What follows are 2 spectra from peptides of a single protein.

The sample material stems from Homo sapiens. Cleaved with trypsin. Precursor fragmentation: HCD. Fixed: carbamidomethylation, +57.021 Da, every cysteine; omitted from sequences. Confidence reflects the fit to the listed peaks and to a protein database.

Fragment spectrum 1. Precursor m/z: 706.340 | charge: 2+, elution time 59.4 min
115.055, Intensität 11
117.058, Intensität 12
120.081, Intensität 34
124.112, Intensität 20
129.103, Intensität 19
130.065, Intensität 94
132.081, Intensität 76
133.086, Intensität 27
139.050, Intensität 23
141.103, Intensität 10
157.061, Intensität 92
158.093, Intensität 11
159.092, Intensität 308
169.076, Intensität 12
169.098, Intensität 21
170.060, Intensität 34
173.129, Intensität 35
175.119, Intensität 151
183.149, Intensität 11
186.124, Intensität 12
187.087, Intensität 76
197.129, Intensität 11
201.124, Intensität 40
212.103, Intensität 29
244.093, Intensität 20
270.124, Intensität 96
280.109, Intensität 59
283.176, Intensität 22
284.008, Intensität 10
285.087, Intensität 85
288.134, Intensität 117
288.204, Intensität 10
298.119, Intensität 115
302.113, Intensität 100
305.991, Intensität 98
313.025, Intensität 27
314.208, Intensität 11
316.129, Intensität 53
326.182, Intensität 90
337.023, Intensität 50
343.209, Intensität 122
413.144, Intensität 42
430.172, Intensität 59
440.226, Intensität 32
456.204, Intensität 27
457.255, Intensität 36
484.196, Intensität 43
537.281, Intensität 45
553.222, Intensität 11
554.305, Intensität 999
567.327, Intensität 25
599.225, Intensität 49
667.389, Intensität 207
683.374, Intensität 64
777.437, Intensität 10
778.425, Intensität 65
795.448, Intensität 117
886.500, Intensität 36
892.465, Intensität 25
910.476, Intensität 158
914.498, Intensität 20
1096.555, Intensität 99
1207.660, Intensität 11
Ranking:
#1 EWWDQIPNPAR | 0.99
Peak annotations: y(5) 554.305 | imm. W 159.092 | y(6) 667.389 | y(8) 910.476 | y(1) 175.119 | y(3) 343.209 | a(2) 288.134 | y(7) 795.448 | b(2)-H2O 298.119 | internal-WD 302.113 | y(9) 1096.555 | y(3)-NH3 326.182 | y(7)-NH3 778.425 | internal-WDQ 430.172 | b(2) 316.129 | b(4)-H2O 599.225 | y(5)-NH3 537.281 | b(3)-H2O 484.196 | y(4) 457.255 | y(4)-NH3 440.226 | internal-PN 212.103 | y(8)-H2O 892.465 | internal-PA 169.098 | internal-DQ 244.093 | y(1)-NH3 158.093 | internal-PA-CO 141.103

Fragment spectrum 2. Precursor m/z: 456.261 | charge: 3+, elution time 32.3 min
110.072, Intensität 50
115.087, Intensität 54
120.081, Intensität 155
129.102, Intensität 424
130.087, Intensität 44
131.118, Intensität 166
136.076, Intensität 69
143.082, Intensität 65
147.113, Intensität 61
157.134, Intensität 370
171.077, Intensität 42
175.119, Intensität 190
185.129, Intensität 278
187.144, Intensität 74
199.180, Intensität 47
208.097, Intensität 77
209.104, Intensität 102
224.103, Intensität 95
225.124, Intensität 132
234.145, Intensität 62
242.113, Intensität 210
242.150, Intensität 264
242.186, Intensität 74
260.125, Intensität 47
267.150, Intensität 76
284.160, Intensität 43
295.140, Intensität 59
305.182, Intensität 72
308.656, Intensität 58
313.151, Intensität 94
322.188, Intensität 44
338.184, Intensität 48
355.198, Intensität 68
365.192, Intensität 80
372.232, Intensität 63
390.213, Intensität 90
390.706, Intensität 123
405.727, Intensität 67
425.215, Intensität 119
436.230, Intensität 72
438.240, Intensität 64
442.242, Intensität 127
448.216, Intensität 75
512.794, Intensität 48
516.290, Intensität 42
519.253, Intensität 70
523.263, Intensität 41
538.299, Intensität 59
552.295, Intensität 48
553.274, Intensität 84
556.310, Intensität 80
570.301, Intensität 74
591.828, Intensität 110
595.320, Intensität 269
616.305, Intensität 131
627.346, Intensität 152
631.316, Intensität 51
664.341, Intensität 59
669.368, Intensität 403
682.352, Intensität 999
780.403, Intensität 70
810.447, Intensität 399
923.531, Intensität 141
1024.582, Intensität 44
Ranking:
#1 IAASTLKSGISYR | 0.99
Peak annotations: y(6) 682.352 | y(7) 810.447 | a(2) 157.134 | b(2) 185.129 | y(5) 595.320 | internal-AST-H2O 242.113 | y(1) 175.119 | y(12)²⁺ 627.346 | y(8) 923.531 | y(3) 425.215 | y(11)²⁺ 591.828 | y(10)²⁺ 556.310 | internal-LK 242.186 | imm. Y 136.076 | y(7)²⁺ 405.727 | internal-AA 143.082 | y(6)-H2O 664.341 | y(4) 538.299 | internal-AA-CO 115.087 | y(9)²⁺ 512.794 | y(2) 338.184 | internal-AST 260.125 | y(9) 1024.582

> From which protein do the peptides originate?
Interleukin-4 receptor subunit alpha (IL4R, P24394).

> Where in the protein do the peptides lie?
IAASTLKSGISYR (186-198), EWWDQIPNPAR (261-271).

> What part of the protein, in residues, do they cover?
The peptides cover 24 of the 825 residues, i.e. 3%.